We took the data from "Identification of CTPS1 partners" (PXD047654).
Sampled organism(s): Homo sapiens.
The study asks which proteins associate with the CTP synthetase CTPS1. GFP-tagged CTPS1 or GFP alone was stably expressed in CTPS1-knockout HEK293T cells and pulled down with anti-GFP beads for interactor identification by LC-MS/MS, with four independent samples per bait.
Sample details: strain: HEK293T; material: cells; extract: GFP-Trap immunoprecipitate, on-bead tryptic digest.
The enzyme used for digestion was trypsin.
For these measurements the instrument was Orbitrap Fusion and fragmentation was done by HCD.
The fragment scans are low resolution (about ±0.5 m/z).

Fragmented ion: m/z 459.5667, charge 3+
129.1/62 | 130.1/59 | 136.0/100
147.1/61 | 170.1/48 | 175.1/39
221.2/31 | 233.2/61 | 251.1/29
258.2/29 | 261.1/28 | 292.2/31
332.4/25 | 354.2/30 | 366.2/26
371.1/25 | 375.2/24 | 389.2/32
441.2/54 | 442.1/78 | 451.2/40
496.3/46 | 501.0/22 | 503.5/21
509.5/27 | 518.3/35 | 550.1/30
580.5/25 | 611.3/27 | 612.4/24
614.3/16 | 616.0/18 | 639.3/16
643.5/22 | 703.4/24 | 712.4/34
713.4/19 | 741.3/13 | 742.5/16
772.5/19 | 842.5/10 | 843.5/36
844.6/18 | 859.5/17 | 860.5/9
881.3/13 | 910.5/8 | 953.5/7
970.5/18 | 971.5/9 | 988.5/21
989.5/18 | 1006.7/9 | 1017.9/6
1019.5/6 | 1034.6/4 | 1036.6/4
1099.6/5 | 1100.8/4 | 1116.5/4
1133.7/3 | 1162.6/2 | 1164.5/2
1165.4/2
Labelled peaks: 147.1 [y(1) +K], 389.2 [y(3) +EI], 518.3 [y(4) +E], 1006.7 [y(8)], 371.1 [b(3) +KQN], 859.5 [b(7)], 988.5 [b(8) +E], 354.2 [b(3)-NH3], 970.5 [b(8)-H2O], 1099.6 [b(9)-H2O], 129.1 [y(1)-H2O or b(2)++], 616.0 [b(10)++ or y(10)-H2O++], 860.5 [b(7) iso1], 971.5 [b(8)-H2O iso1]
Candidate: KQNNMKDEEIK
ID confidence: 95%
Formula: C56H97N17O21S
Monoisotopic mass: 1375.6766 Da
Precursor error: +1.2 ppm
Backbone bonds with an ion: 4 of 10
Protein match: Isoform 3 of Kinesin-like protein KIF1B (KIF1B, O60333-3)
Protein positions: 835-845